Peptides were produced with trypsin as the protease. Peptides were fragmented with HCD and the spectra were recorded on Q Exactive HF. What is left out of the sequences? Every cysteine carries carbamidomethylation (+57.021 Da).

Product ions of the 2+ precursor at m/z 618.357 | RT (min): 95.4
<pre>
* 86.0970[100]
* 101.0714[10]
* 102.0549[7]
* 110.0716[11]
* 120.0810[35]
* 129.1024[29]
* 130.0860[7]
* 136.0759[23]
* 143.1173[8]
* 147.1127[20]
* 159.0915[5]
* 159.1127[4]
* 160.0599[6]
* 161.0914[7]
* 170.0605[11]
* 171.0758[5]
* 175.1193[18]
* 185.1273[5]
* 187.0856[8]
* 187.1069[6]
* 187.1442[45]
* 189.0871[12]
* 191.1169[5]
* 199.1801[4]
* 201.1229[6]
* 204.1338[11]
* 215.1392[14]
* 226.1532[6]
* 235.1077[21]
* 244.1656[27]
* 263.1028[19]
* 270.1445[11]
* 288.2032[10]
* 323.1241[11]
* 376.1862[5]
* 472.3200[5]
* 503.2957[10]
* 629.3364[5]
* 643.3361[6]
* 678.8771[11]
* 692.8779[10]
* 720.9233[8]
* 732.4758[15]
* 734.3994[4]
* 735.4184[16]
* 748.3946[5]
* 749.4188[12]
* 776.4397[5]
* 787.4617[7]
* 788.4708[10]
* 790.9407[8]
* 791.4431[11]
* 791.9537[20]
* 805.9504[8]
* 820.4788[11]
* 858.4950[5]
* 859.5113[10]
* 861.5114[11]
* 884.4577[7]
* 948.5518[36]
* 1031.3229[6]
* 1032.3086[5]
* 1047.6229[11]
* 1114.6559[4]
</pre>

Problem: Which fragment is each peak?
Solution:
ion	m/z
y(1)	175.1193
y(2)	288.2032
y(4)	472.3200
y(6)	732.4758
y(7)	861.5114
y(8)	948.5518
y(9)	1047.6229
b(2)	189.0871
b(2)-18	171.0758
b(3)-18	270.1445
a(2)	161.0914
L/I immonium	86.0970
E immonium	102.0549
F immonium	120.0810

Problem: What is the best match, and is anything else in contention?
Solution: {"TSVSELFAILR": "near certain, 99%"}

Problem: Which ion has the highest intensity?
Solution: The signal at m/z 86.0970 corresponds to L/I immonium, namely the immonium ion of leucine or isoleucine.

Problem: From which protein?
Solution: CAP-Gly domain-containing linker protein 4 (CLIP4, Q8N3C7), residues 65 to 75.